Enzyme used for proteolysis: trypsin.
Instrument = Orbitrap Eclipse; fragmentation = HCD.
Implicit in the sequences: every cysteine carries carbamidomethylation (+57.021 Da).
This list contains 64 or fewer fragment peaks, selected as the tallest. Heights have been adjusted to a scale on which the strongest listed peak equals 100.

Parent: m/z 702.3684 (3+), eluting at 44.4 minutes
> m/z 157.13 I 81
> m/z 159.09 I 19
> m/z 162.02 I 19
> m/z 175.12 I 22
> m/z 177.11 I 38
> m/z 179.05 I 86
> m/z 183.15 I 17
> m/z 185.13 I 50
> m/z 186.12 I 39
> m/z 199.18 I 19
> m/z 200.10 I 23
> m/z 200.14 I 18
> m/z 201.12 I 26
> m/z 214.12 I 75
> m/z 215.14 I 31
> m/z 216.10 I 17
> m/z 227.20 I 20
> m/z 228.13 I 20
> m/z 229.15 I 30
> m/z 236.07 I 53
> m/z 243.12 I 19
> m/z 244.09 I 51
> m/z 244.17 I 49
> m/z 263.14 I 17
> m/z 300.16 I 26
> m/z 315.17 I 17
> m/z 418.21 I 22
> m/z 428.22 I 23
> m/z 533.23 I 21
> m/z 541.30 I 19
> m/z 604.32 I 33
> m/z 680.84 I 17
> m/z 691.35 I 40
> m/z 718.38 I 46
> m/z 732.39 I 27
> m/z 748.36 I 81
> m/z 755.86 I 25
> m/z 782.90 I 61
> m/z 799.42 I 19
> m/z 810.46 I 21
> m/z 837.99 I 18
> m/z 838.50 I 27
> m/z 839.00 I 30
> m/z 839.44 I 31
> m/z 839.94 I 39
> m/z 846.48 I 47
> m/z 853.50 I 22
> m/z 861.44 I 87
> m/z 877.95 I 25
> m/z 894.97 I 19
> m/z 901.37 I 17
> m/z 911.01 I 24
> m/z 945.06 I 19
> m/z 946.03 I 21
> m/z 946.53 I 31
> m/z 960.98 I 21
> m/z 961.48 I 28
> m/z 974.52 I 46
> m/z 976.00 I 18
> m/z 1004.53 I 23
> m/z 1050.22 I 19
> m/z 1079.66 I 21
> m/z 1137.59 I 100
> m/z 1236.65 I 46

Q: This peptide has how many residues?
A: It has 19 residues.

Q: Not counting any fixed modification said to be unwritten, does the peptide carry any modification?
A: Modifications to report: none.

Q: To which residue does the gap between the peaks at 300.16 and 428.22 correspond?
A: The two peaks differ by 128.06; this matches glutamine (Q), residue mass 128.06.

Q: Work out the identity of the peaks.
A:
- 175.12: y1
- 418.21: y4
- 533.23: y5
- 748.36: y7
- 861.44: y8
- 974.52: y9
- 1137.59: y10
- 1236.65: y11
- 718.38: y13++
- 782.90: y14++
- 839.44: y15++
- 960.98: y17++
- 185.13: b2
- 300.16: b3
- 428.22: b4
- 541.30: b5
- 157.13: a2
- 244.09: internal-EGG
- 839.94: y15++ iso1
- 961.48: y17++ iso1

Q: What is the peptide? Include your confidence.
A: ALDQLEAQVYILSKDEGGR
Probability correct: 99%

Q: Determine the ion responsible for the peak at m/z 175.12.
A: The identity of the m/z 175.12 peak is y1: the last residue (R), charge 1+.

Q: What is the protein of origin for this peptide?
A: Elongation factor Tu (EfTuM, Q86NS6), residues 372 to 390 (shared; other genes: 1).

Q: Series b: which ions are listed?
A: b2, b3, b4 and b5.

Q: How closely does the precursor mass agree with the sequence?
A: We calculate m/z 702.3673, so the error is +1.6 ppm.